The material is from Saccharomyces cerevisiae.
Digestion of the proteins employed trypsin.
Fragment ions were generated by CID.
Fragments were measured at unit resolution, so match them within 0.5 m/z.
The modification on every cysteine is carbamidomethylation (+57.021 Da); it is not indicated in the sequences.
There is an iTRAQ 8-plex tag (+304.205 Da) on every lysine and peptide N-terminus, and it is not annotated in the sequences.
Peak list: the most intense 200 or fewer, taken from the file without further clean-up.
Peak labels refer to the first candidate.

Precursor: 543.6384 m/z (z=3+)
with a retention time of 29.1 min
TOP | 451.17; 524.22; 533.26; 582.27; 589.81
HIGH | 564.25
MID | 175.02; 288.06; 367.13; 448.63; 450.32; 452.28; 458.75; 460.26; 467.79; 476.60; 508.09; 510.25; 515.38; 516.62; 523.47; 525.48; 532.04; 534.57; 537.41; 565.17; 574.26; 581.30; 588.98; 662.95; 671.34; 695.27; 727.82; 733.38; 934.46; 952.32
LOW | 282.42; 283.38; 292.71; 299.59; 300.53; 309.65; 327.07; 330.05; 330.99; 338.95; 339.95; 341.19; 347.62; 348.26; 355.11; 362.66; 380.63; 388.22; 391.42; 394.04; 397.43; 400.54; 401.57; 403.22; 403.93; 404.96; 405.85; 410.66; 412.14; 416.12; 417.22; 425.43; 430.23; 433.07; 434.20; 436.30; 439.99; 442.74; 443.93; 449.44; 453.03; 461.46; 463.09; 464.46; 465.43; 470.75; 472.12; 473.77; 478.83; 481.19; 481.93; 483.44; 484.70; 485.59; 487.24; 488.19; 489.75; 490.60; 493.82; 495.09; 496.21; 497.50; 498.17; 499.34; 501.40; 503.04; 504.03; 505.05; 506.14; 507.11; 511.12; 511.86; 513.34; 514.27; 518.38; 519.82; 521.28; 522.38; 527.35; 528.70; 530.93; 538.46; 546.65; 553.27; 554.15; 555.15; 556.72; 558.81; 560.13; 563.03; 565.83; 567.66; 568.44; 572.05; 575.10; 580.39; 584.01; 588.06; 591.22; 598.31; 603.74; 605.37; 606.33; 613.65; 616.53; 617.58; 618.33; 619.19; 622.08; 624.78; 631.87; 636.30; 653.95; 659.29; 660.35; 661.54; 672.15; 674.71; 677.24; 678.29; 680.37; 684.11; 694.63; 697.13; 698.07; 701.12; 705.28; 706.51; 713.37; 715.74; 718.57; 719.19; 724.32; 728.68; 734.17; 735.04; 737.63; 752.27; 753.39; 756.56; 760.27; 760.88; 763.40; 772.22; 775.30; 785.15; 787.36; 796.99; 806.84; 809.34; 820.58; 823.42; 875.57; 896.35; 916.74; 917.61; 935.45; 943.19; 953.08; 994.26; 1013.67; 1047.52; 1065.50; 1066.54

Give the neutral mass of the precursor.
1627.893 Da, obtained as 3 × (m/z − 1.00728).

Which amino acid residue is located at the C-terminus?
Arginine [R].

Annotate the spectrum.
175.02  y1 +R
288.06  y2 +I
451.17  y3 +Y
582.27  y4 +M
695.27  y5 +I
809.34  y6 +N
896.35  y7 +S
448.63  y7++
506.14  y8++ +D
618.33  b3 +VTI
733.38  b4 +D
410.66  b5++ +S
934.46  b6 +N
467.79  b6++
524.22  b7++ +I
589.81  b8++ +M
671.34  b9++ +Y
727.82  b10++ +I
564.25  y4-H2O
458.75  b6-H2O++
515.38  b7-H2O++
452.28  y3 iso1
935.45  b6 iso1

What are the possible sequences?
  VTIDSNIMYIR: 99%

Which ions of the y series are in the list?
y1, y2, y3, y4, y5, y6, y7 and y8.

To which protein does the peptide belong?
Vacuolar transporter chaperone 3 complex subunit 3 (VTC3, Q02725), residues 437 to 447.

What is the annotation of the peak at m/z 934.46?
The ion b6 gives the peak at m/z 934.46; it corresponds to the first 6 residues (VTIDSN), charge 1+.

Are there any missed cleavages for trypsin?
Missed sites: 0.